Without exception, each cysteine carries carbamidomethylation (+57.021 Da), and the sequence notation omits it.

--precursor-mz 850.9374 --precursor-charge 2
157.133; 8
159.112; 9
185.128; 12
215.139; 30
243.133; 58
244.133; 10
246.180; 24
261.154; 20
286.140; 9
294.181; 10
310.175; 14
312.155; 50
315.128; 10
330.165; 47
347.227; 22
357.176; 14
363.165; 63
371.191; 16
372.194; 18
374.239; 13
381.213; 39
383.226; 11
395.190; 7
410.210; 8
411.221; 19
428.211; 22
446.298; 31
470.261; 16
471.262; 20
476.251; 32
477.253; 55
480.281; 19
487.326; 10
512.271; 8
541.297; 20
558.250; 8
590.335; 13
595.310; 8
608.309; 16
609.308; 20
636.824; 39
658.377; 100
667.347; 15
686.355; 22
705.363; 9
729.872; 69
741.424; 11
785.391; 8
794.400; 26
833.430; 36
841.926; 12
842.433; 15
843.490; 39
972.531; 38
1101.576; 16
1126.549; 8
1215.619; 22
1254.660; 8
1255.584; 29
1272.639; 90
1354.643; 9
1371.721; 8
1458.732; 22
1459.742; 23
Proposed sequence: IESVGNEEGKPDVTVK, almost certain, 99%
Modifications: none
Formula: C72H121N19O28
Theoretical neutral mass: 1699.8628 Da
Bond coverage: 12 of 15
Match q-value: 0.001
Residues the ladder does not order: G9-K10, P11-D12, V15-K16
Annotation:
157.133; 8 <none>
159.112; 9 <none>
185.128; 12 <none>
215.139; 30 <a2>
243.133; 58 <b2>
244.133; 10 <none>
246.180; 24 <y2>
261.154; 20 <none>
286.140; 9 <none>
294.181; 10 <none>
310.175; 14 <none>
312.155; 50 <b3-H2O>
315.128; 10 <none>
330.165; 47 <b3>
347.227; 22 <y3>
357.176; 14 <none>
363.165; 63 <none>
371.191; 16 <none>
372.194; 18 <none>
374.239; 13 <none>
381.213; 39 <none>
383.226; 11 <none>
395.190; 7 <none>
410.210; 8 <none>
411.221; 19 <b4-H2O>
428.211; 22 <none>
446.298; 31 <y4>
470.261; 16 <none>
471.262; 20 <none>
476.251; 32 <none>
477.253; 55 <none>
480.281; 19 <none>
487.326; 10 <none>
512.271; 8 <int. PDVTV>
541.297; 20 <none>
558.250; 8 <none>
590.335; 13 <none>
595.310; 8 <none>
608.309; 16 <y11++>
609.308; 20 <none>
636.824; 39 <y12++>
658.377; 100 <y6>
667.347; 15 <none>
686.355; 22 <y13++>
705.363; 9 <none>
729.872; 69 <y14++>
741.424; 11 <none>
785.391; 8 <y15-H2O++>
794.400; 26 <y15++>
833.430; 36 <none>
841.926; 12 <parent-H2O++>
842.433; 15 <parent-H2O++ M+1>
843.490; 39 <y8>
972.531; 38 <y9>
1101.576; 16 <y10>
1126.549; 8 <none>
1215.619; 22 <y11>
1254.660; 8 <none>
1255.584; 29 <b12>
1272.639; 90 <y12>
1354.643; 9 <b13>
1371.721; 8 <y13>
1458.732; 22 <y14>
1459.742; 23 <y14 M+1>

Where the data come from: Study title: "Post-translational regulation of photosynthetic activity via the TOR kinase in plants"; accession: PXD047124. The sample comes from Nicotiana benthamiana. The protease used was trypsin. The fragmentation method was HCD, and the measurements were made on Q Exactive.